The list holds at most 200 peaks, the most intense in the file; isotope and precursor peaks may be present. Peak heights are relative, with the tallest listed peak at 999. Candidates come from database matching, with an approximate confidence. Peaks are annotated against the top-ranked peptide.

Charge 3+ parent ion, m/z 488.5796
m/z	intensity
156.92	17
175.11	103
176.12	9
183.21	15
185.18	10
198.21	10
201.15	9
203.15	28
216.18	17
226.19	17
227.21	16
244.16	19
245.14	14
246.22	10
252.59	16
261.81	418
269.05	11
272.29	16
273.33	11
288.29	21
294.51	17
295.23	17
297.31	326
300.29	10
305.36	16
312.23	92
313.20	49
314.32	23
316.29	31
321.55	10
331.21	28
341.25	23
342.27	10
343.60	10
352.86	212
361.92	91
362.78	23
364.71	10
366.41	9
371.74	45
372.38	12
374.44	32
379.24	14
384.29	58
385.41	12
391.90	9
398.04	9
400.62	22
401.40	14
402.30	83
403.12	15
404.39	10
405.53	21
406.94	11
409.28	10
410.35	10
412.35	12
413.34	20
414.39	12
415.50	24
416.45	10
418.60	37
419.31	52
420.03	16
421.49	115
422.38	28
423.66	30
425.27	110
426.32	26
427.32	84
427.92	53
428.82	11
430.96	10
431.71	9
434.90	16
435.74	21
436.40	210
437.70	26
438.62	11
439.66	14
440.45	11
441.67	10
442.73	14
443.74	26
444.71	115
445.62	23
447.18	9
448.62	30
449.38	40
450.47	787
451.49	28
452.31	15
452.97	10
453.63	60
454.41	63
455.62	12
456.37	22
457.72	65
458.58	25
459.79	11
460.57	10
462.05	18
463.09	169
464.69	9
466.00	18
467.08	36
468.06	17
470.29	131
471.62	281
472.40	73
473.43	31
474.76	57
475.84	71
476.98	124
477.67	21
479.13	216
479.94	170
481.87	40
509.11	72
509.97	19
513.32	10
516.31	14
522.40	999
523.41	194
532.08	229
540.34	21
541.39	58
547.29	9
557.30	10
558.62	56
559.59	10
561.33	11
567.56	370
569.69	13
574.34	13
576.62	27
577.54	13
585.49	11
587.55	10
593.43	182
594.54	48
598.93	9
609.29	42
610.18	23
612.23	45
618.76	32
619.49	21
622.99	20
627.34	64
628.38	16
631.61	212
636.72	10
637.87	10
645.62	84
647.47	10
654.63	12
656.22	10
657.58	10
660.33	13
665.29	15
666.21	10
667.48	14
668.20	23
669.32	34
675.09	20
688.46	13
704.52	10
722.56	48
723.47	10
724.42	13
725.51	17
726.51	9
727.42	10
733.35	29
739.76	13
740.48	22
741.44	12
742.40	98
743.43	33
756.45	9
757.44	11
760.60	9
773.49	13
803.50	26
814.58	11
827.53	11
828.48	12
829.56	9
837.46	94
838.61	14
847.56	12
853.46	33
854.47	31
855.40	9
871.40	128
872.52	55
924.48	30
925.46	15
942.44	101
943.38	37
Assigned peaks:
175.11 → y1
203.15 → b2
261.81 → y4++
297.31 → y5++
312.23 → y2
331.21 → b3
352.86 → y6-H2O++
361.92 → y6++
371.74 → b7++
402.30 → b4
403.12 → b4 isotope
421.49 → y11+++
425.27 → y3
426.32 → y3 isotope
427.32 → b8-H2O++
436.40 → b8++
450.47 → y12+++
471.62 → b9++
522.40 → y4
523.41 → y4 isotope
532.08 → y9++
567.56 → y10++
593.43 → y5
594.54 → y5 isotope
627.34 → b6
628.38 → b6 isotope
631.61 → y11++
645.62 → b12++
742.40 → b7
743.43 → b7 isotope
837.46 → y7
838.61 → y7 isotope
871.40 → b8
872.52 → b8 isotope
942.44 → b9
943.38 → b9 isotope
Best candidate: DSKAPQDEAPIHR
Estimated confidence: 99%
PTMs: none; Chemical formula: C61H98N20O22; Monoisotopic mass: 1462.7165 Da; Mass error: +0.4 ppm; Intensity explained: 59%; Cleavages seen: 11 of 12; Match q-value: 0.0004; Neutral mass: 1462.717 Da; Order not shown by the fragments: P5-Q6

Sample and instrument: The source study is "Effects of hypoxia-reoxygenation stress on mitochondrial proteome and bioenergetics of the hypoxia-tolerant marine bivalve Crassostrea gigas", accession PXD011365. Species: Magallana gigas. The sample: material: gill mitochondria. enzyme=trypsin. Fragment ions were generated by CID. Expect fragment mass errors of up to 0.5 m/z.